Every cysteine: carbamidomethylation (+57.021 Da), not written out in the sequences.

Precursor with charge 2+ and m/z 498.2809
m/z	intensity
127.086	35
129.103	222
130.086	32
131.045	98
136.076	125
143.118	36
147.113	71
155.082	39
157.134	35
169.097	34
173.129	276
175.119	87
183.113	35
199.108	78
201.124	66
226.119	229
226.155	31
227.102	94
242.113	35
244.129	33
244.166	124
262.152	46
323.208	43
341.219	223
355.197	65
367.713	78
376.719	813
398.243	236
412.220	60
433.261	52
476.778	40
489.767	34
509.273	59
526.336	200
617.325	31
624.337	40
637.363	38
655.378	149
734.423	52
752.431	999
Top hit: [Carbamyl]-SLPEKGPPK
Confidence: probable
Modifications: carbamylation on the N-terminus | Chemical formula: C44H74N12O14 | Explained intensity: 83% | Backbone bonds with an ion: 8 of 8 | Taxon: Homo sapiens | Observed mass: 994.547 Da | Order not fixed by the main ion series: none
Fragment annotation: 752.431 = y(7), 376.719 = y(7)++, 398.243 = y(4), 226.119 = b(2)-H2O, 341.219 = y(3), 129.103 = y(1)-H2O, 526.336 = y(5), 655.378 = y(6), 244.166 = y(2), 131.045 = b(1), 227.102 = PE internal, 367.713 = y(7)-H2O++, 199.108 = PE-CO internal, 147.113 = y(1), 355.197 = PEK internal, 412.220 = PEKG internal, 509.273 = PEKGP internal, 734.423 = y(7)-H2O, 433.261 = y(8)++, 323.208 = y(3)-H2O, 155.082 = GP internal, 637.363 = y(6)-H2O, 127.086 = GP-CO internal, 489.767 = parent-NH3++, 244.129 = b(2), 130.086 = y(1)-NH3, 226.155 = y(2)-H2O

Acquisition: organism=Homo sapiens. Experimental condition: material: lens fiber cells; extract: urea-insoluble fraction; lens region: inner nucleus. Proteolysis was carried out with trypsin. Acquisition: HCD on Q Exactive.